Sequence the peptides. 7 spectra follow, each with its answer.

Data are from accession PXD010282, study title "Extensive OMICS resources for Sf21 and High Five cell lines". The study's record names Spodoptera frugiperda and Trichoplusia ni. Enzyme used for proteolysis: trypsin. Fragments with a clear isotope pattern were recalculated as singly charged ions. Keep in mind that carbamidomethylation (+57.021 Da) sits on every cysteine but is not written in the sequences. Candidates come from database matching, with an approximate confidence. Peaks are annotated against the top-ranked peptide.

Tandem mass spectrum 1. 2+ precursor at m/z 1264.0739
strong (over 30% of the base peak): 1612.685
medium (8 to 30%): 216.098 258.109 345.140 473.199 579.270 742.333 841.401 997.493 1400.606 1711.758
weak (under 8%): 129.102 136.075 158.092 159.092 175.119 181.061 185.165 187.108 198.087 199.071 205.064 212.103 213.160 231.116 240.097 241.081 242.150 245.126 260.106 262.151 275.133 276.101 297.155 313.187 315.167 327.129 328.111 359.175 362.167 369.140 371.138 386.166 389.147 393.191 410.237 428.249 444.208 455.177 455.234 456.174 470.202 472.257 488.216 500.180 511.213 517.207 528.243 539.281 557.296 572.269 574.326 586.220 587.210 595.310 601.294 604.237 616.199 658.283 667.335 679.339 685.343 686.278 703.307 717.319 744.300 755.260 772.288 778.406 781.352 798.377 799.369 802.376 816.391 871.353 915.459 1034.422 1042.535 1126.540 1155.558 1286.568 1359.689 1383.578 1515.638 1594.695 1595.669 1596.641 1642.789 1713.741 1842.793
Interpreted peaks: 175.12 (y1 +R), 262.15 (y2 +S), 393.19 (y3 +M), 579.27 (y4 +W), 742.33 (y5 +Y), 841.40 (y6 +V), 997.49 (y8 +GV), 1126.54 (y9 +E), 1286.57 (y10 +C), 1400.61 (y11 +N), 1515.64 (y12 +D), 1612.69 (y13 +P), 1711.76 (y14 +V), 1842.79 (y15 +M), 213.16 (b2 +IV), 428.25 (b4 +SQ), 557.30 (b5 +E), 816.39 (b7 +QM), 915.46 (b8 +V), 158.09 (y1-NH3), 245.13 (y2-NH3), 1595.67 (y13-NH3), 410.24 (b4-H2O), 539.28 (b5-H2O), 667.34 (b6-H2O), 798.38 (b7-H2O), 799.37 (b7-NH3), 185.17 (a2), 187.11 (int. VS), 198.09 (int. SQ-H2O), 216.10 (int. SQ), 231.12 (int. MV), 240.10 (int. QE-H2O), 258.11 (int. QE), 260.11 (int. QM), 297.16 (int. VSQ-H2O), 315.17 (int. VSQ), 327.13 (int. PDN), 345.14 (int. SQE), 359.18 (int. QMV), 371.14 (int. EQM-H2O), 386.17 (int. QEQ), 389.15 (int. EQM), 444.21 (int. VSQE), 473.20 (int. SQEQ), 488.22 (int. EQMV), 517.21 (int. QEQM), 616.20 (int. PDNCE), 136.08 (immonium Y), 159.09 (immonium W)
Call: IVSQEQMVPDNCEGVVYWMSR
Posterior probability: 99%
Alternatives: none found
Monoisotopic mass: 2526.1342 Da; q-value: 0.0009; Taxon: Spodoptera frugiperda

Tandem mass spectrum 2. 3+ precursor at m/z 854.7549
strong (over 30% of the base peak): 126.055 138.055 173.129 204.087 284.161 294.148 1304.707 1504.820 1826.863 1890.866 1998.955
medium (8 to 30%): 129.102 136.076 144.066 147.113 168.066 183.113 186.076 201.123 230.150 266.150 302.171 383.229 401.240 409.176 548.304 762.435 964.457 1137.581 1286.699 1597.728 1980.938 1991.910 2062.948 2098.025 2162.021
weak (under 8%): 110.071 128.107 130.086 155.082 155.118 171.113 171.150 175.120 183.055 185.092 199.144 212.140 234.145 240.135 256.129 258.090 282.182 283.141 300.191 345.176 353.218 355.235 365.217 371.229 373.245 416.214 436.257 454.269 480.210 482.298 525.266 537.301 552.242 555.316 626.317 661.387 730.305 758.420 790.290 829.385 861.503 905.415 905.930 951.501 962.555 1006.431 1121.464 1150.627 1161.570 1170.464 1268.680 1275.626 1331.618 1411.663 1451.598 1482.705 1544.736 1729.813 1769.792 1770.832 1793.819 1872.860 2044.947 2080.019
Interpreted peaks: 147.11 (y1 +K), 294.15 (y2 +M[Oxidation]), 409.18 (y3 +D), 480.21 (y4 +A), 730.31 (y6 +SY), 1793.82 (y16), 1890.87 (y17 +P), 1991.91 (y18 +T), 2062.95 (y19 +A), 2162.02 (y20 +V), 201.12 (b2 +VT), 302.17 (b3 +T), 401.24 (b4 +V), 129.10 (y1-H2O), 130.09 (y1-NH3), 230.15 (y2-CH4SO), 345.18 (y3-CH4SO), 416.21 (y4-CH4SO), 1275.63 (y11-CH4SO), 1544.74 (y14-CH4SO), 1729.81 (y16-CH4SO), 1826.86 (y17-CH4SO), 1872.86 (y17-H2O), 1998.96 (y19-CH4SO), 2044.95 (y19-H2O), 2098.03 (y20-CH4SO), 183.11 (b2-H2O), 284.16 (b3-H2O), 383.23 (b4-H2O), 482.30 (b5-H2O), 173.13 (a2), 373.25 (a4), 256.13 (int. TPG), 282.18 (int. TVV-H2O), 283.14 (int. PGQ), 300.19 (int. TVV), 371.23 (int. TVVA), 552.24 (int. PGQGPD), 136.08 (immonium Y)
Call: VTTVVATPGQGPDRPQEVSYADM[Oxidation]K
Posterior probability: 99%
Alternatives: none found
Monoisotopic mass: 2561.2432 Da; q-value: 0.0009

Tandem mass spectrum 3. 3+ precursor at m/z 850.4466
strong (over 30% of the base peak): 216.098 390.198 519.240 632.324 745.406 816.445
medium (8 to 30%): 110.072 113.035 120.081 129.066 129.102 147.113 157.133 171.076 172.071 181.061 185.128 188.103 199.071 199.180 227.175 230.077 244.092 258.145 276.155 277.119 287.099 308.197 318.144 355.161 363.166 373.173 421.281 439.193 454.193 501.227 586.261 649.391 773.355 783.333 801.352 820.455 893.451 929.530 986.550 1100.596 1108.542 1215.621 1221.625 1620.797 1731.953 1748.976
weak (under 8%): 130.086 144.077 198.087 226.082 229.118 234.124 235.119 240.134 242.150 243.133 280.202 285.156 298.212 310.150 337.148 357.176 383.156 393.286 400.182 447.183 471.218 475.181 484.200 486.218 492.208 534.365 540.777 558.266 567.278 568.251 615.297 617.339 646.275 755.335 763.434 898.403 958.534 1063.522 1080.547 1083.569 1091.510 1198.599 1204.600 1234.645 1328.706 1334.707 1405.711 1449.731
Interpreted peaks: 147.11 (y1 +K), 276.16 (y2 +E), 390.20 (y3 +N), 519.24 (y4 +E), 632.32 (y5 +L), 745.41 (y6 +I), 816.45 (y7 +A), 929.53 (y8 +L), 986.55 (y9 +G), 1100.60 (y10 +N), 1215.62 (y11 +D), 1328.71 (y12 +I), 1748.98 (y16), 216.10 (b2 +TN), 363.17 (b3 +F), 492.21 (b4 +E), 801.35 (b7 +ATH), 898.40 (b8 +P), 1108.54 (b10 +PI), 1221.63 (b11 +L), 1334.71 (b12 +I), 1449.73 (b13 +D), 1620.80 (b15 +NG), 129.10 (y1-H2O), 130.09 (y1-NH3), 258.15 (y2-H2O), 373.17 (y3-NH3), 501.23 (y4-H2O), 615.30 (y5-NH3), 1083.57 (y10-NH3), 1198.60 (y11-NH3), 1731.95 (y16-NH3), 198.09 (b2-H2O), 199.07 (b2-NH3), 475.18 (b4-NH3), 1091.51 (b10-NH3), 1204.60 (b11-NH3), 188.10 (a2), 773.36 (a7), 1080.55 (a10), 144.08 (int. NG-CO), 157.13 (int. LA-CO), 172.07 (int. NG), 185.13 (int. LA), 199.18 (int. IL-CO), 226.08 (int. EN-H2O), 227.18 (int. IL), 229.12 (int. ID), 230.08 (int. DN), 235.12 (int. HP), 242.15 (int. GLA), 243.13 (int. LE), 244.09 (int. EN), 277.12 (int. FE), 285.16 (int. NGL), 287.10 (int. DNG), 298.21 (int. LAI), 308.20 (int. PPI), 310.15 (int. ATH), 357.18 (int. LEN), 400.18 (int. IDNG), 421.28 (int. PPIL), 439.19 (int. EATH), 486.22 (int. LENE), 534.37 (int. PPILI), 649.39 (int. PPILID), 110.07 (immonium H), 120.08 (immonium F)
Call: TNFEATHPPILIDNGLAILENEK
Posterior probability: 99%
Alternatives: none found
Monoisotopic mass: 2548.3173 Da; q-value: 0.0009

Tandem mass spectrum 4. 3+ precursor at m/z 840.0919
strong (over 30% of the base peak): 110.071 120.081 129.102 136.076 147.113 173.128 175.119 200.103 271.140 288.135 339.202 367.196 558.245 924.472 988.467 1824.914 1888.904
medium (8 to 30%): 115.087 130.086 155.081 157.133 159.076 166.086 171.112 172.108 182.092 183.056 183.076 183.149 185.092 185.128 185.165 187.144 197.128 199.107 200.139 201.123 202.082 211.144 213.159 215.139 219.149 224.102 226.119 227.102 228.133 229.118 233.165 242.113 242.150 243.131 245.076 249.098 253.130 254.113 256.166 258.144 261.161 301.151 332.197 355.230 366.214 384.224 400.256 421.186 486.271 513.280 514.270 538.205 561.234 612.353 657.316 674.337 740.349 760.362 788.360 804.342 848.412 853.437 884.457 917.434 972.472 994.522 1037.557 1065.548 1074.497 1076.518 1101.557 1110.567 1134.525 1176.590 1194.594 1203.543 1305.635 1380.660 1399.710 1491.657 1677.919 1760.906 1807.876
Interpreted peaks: 147.11 (y1 +K), 421.19 (y3 +CN), 558.25 (y4 +H), 657.32 (y5 +V), 804.34 (y6 +M[Oxidation]), 917.43 (y7 +I), 988.47 (y8 +A), 1101.56 (y9 +I), 1399.71 (y12 +ANL), 1888.90 (y17), 200.10 (b2 +QA), 271.14 (b3 +A), 384.22 (b4 +L), 129.10 (y1-H2O), 130.09 (y1-NH3), 740.35 (y6-CH4SO), 853.44 (y7-CH4SO), 924.47 (y8-CH4SO), 1037.56 (y9-CH4SO), 1824.91 (y17-CH4SO), 182.09 (b2-H2O), 183.08 (b2-NH3), 253.13 (b3-H2O), 254.11 (b3-NH3), 366.21 (b4-H2O), 367.20 (b4-NH3), 513.28 (b5-H2O), 514.27 (b5-NH3), 612.35 (b6-H2O), 172.11 (a2), 224.10 (int. PSG-H2O), 242.11 (int. PSG), 256.17 (int. AAL), 332.20 (int. ALF), 561.23 (int. PSGTM[Oxidation]A), 110.07 (immonium H), 120.08 (immonium F)
Call: QAALFVPSGTM[Oxidation]ANLIAIM[Oxidation]VHCNK
Posterior probability: 99%
Alternatives: none found
Monoisotopic mass: 2517.2542 Da; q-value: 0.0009

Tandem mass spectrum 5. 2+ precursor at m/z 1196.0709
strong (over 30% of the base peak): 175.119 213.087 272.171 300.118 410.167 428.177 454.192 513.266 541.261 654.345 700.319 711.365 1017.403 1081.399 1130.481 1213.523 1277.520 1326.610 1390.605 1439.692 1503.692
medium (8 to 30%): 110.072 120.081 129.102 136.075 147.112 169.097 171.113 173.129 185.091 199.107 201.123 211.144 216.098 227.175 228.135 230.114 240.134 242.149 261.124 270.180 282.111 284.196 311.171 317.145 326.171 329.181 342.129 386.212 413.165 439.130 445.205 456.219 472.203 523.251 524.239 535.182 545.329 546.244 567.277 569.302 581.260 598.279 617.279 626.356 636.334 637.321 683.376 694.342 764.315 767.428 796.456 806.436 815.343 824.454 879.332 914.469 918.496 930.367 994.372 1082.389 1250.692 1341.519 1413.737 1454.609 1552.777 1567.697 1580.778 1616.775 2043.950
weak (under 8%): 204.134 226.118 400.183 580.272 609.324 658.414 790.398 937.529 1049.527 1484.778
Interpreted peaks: 175.12 (y1 +R), 272.17 (y2 +P), 386.21 (y3 +N), 546.24 (y4 +C), 617.28 (y5 +A), 764.32 (y6 +M[Oxidation]), 879.33 (y7 +D), 994.37 (y8 +D), 1081.40 (y9 +S), 1341.52 (y11 +M[Oxidation]I), 1454.61 (y12 +L), 1567.70 (y13 +I), 171.11 (b2 +LG), 284.20 (b3 +I), 711.37 (b7), 824.45 (b8 +I), 937.53 (b9 +I), 700.32 (y6-CH4SO), 815.34 (y7-CH4SO), 930.37 (y8-CH4SO), 1017.40 (y9-CH4SO), 1130.48 (y10-CH4SO), 1277.52 (y11-CH4SO), 1390.61 (y12-CH4SO), 1503.69 (y13-CH4SO), 1616.78 (y14-CH4SO), 2043.95 (y18-CH4SO), 694.34 (b7-NH3), 806.44 (b8-H2O), 796.46 (a8)
Call: LGIPDSQIILM[Oxidation]ISDDM[Oxidation]ACNPR
Posterior probability: 99%
Alternatives: none found
Monoisotopic mass: 2390.1280 Da; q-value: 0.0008

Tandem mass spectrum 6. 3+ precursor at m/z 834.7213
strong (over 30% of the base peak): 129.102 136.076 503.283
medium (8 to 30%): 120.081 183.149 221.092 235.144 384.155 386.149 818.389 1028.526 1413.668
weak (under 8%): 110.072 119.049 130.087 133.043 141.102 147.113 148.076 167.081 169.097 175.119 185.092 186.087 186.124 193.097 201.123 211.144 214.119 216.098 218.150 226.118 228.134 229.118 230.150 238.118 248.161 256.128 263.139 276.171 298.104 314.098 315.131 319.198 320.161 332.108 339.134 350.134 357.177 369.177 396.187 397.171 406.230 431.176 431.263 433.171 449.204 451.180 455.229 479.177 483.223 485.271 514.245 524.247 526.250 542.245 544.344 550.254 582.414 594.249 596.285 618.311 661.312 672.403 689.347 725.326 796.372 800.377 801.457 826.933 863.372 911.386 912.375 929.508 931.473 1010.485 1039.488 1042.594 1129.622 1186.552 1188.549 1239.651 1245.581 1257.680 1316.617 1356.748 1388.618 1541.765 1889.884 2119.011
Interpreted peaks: 147.11 (y1 +K), 248.16 (y2 +T), 319.20 (y3 +A), 406.23 (y4 +S), 503.28 (y5 +P), 618.31 (y6 +D), 689.35 (y7 +A), 818.39 (y8 +E), 931.47 (y9 +I), 1028.53 (y10 +P), 1188.55 (y11 +C), 1245.58 (y12 +G), 1316.62 (y13 +A), 1413.67 (y14 +P), 1541.77 (y15 +K), 2119.01 (y20), 221.09 (b2 +YG), 384.16 (b3 +Y), 483.22 (b4 +V), 1186.55 (b10), 129.10 (y1-H2O), 130.09 (y1-NH3), 230.15 (y2-H2O), 485.27 (y5-H2O), 800.38 (y8-H2O), 193.10 (a2), 455.23 (a4), 141.10 (int. PA-CO), 167.08 (int. PS-H2O), 169.10 (int. PA), 183.15 (int. PI-CO), 185.09 (int. PS), 201.12 (int. VE-CO), 211.14 (int. PI), 226.12 (int. PAG), 229.12 (int. VE), 235.14 (int. YV-CO), 238.12 (int. PSA-H2O), 256.13 (int. PSA), 263.14 (int. YV), 276.17 (int. FK), 314.10 (int. ESD-H2O), 320.16 (int. GYV), 332.11 (int. ESD), 350.13 (int. SDF), 357.18 (int. PSAT), 386.15 (int. PAGC), 431.18 (int. VESD), 449.20 (int. GYVE), 479.18 (int. ESDF), 526.25 (int. PIEAD), 596.29 (int. PAGCPI), 120.08 (immonium F), 133.04 (immonium C(cam)), 136.08 (immonium Y)
Call: YGYVESDFKPAGCPIEADPSATK
Posterior probability: 99%
Alternatives: none found
Monoisotopic mass: 2501.1421 Da; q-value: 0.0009

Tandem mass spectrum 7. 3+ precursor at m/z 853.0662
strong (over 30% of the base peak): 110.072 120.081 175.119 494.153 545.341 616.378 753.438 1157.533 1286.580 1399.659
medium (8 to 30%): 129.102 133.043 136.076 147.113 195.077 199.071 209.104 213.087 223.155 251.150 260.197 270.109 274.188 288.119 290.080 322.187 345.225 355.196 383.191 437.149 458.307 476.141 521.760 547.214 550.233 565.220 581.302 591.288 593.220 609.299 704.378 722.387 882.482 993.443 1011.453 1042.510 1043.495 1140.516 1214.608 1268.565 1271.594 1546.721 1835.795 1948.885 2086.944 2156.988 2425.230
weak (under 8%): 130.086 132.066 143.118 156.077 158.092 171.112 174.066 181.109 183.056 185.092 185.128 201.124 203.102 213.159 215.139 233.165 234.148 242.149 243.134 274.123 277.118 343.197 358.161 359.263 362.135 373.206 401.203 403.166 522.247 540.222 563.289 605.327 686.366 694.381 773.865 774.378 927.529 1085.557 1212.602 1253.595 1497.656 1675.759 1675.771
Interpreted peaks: 175.12 (y1 +R), 274.19 (y2 +V), 345.23 (y3 +A), 458.31 (y4 +L), 545.34 (y5 +S), 616.38 (y6 +A), 753.44 (y7 +H), 882.48 (y8 +E), 1042.51 (y9 +C), 521.76 (y9 2+), 1157.53 (y10 +D), 1286.58 (y11 +E), 1399.66 (y12 +I), 1546.72 (y13 +F), 773.87 (y13 2+), 1675.77 (y14 +E), 1835.80 (y15 +C), 1948.89 (y16 +L), 2156.99 (y18 +AH), 288.12 (b3 +ETG), 401.20 (b4 +L), 609.30 (b6 +AH), 722.39 (b7 +L), 1011.45 (b9 +CE), 1271.59 (b11 +FI), 158.09 (y1-NH3), 1268.57 (y11-H2O), 213.09 (b2-H2O), 270.11 (b3-H2O), 383.19 (b4-H2O), 591.29 (b6-H2O), 704.38 (b7-H2O), 993.44 (b9-H2O), 1140.52 (b10-H2O), 1253.60 (b11-H2O), 1497.66 (b13-H2O), 203.10 (a2), 373.21 (a4), 581.30 (a6), 143.12 (int. GL-CO), 171.11 (int. GL), 181.11 (int. AH-CO), 185.13 (int. LA), 201.12 (int. SL), 209.10 (int. AH), 215.14 (int. IE-CO), 223.16 (int. HL-CO), 242.15 (int. GLA), 243.13 (int. IE), 251.15 (int. HL), 274.12 (int. LC), 277.12 (int. EF), 290.08 (int. CE), 322.19 (int. LAH), 343.20 (int. TGLA), 358.16 (int. IED), 403.17 (int. LCE), 437.15 (int. CEF), 540.22 (int. HLCE), 550.23 (int. LCEF), 110.07 (immonium H), 120.08 (immonium F), 133.04 (immonium C(cam))
Call: ETGLAHLCEFIEDCEHASLAVR
Posterior probability: 99%
Alternatives: none found
Monoisotopic mass: 2556.1737 Da; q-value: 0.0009